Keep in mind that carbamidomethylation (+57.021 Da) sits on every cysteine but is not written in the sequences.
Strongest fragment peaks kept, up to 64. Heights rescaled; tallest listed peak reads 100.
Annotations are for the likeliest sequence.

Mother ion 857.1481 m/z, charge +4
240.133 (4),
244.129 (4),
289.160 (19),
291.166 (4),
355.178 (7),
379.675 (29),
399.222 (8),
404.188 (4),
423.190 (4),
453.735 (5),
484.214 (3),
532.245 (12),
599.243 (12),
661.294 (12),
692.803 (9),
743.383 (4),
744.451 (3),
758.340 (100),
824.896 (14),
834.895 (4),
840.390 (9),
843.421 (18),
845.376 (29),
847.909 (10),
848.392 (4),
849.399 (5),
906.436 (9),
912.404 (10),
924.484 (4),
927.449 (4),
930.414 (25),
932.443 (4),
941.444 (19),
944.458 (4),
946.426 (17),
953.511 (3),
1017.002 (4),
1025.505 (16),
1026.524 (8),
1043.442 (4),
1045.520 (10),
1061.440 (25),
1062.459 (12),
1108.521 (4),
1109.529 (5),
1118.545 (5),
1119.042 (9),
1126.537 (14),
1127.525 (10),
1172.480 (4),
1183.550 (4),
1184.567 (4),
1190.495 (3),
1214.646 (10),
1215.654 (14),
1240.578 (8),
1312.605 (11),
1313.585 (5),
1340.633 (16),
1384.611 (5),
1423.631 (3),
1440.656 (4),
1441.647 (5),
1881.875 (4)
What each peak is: 289.160 y2 +NR; 404.188 y3 +D; 532.245 y4 +Q; 661.294 y5 +E; 758.340 y6 +P; 379.675 y6++; 845.376 y7 +S; 423.190 y7++; 946.426 y8 +T; 1061.440 y9 +D; 1190.495 y10 +E; 930.414 b8; 1126.537 b10 +PV; 1183.550 b11 +G; 1312.605 b12 +E; 1440.656 b13 +Q; 849.399 b15++ +KE; 1025.505 b19++; 1118.545 b20++ +W; 1240.578 b22++ +ED; 1043.442 y9-H2O; 1172.480 y10-H2O; 912.404 b8-H2O; 1108.521 b10-H2O; 1423.631 b13-NH3; 840.390 b15-H2O++; 1017.002 b19-NH3++; 240.133 int APA; 355.178 int PAW; 484.214 int PAWE; 599.243 int PAWED; 1109.529 b10-H2O isotope; 1119.042 b20++ isotope; 1441.647 b13 isotope
Interpretation: ETSPTREEPVGEQKELAPAWEDTSPEQDNR (confidence 0.99)
Modified residues: none
Calculated monoisotopic mass: 3424.5655 Da
Precursor error: -0.6 ppm
Neutral mass: 3424.563 Da
Stretches of unproven order: E1-E8, P9-V10, K14-E15, L16-A19, N29-R30

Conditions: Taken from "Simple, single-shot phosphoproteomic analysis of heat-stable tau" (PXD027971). Species listed for the study: Macaca mulatta and Rattus norvegicus. Recorded for this sample: material: dorsolateral prefrontal cortex; time: 19.5 years of age; age group: aged, low tau phosphorylation; extract: heat-stable fraction, total lysate (unenriched). The protein sample was treated with trypsin for digestion. Analysis was carried out on Q Exactive.